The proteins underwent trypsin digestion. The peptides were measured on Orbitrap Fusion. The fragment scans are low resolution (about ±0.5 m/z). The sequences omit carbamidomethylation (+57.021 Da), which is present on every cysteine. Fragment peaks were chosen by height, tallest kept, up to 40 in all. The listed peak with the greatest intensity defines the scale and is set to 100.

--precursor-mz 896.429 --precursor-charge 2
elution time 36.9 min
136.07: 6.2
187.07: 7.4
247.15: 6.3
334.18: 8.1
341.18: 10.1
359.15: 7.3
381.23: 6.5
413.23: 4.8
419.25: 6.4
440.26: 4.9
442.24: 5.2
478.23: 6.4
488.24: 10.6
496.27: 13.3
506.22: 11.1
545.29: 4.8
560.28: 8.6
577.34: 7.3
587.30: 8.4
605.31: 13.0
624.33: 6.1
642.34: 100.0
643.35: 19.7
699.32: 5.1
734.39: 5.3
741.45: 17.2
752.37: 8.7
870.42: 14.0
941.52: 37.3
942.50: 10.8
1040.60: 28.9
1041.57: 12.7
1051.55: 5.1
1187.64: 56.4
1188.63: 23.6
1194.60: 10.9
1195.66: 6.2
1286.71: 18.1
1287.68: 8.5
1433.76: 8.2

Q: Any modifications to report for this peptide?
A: No, nothing to report.

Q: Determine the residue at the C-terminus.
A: It is lysine (K).

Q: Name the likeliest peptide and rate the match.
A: GDGEFVFVAEVPGPEDK
Certainty: 99%

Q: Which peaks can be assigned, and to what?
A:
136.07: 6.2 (?)
187.07: 7.4 (?)
247.15: 6.3 (?)
334.18: 8.1 (?)
341.18: 10.1 (b4-H2O+)
359.15: 7.3 (b4+)
381.23: 6.5 (?)
413.23: 4.8 (?)
419.25: 6.4 (?)
440.26: 4.9 (?)
442.24: 5.2 (?)
478.23: 6.4 (a5+)
488.24: 10.6 (y4+ or b5-H2O+)
496.27: 13.3 (?)
506.22: 11.1 (b5+)
545.29: 4.8 (y5+)
560.28: 8.6 (?)
577.34: 7.3 (a6+)
587.30: 8.4 (b6-H2O+)
605.31: 13.0 (b6+)
624.33: 6.1 (y6-H2O+)
642.34: 100.0 (y6+)
643.35: 19.7 (y6+ isotope)
699.32: 5.1 (?)
734.39: 5.3 (b7-H2O+)
741.45: 17.2 (y7+)
752.37: 8.7 (b7+)
870.42: 14.0 (y8+)
941.52: 37.3 (y9+)
942.50: 10.8 (y9+ isotope)
1040.60: 28.9 (y10+)
1041.57: 12.7 (y10+ isotope)
1051.55: 5.1 (b10+)
1187.64: 56.4 (y11+)
1188.63: 23.6 (y11+ isotope)
1194.60: 10.9 (?)
1195.66: 6.2 (?)
1286.71: 18.1 (y12+)
1287.68: 8.5 (y12+ isotope)
1433.76: 8.2 (y13+)

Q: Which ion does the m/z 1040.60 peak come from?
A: The peak at m/z 1040.60 belongs to y10+, i.e. the last 10 residues (VAEVPGPEDK), charge 1+.

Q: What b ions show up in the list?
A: b4, b5, b6, b7 and b10.

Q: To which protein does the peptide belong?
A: Hsp20/alpha crystallin family protein (Nmar_1406, A9A3P0), residues 107 to 123.

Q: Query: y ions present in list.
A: y5, y6, y7, y8, y9, y10, y11, y12 and y13.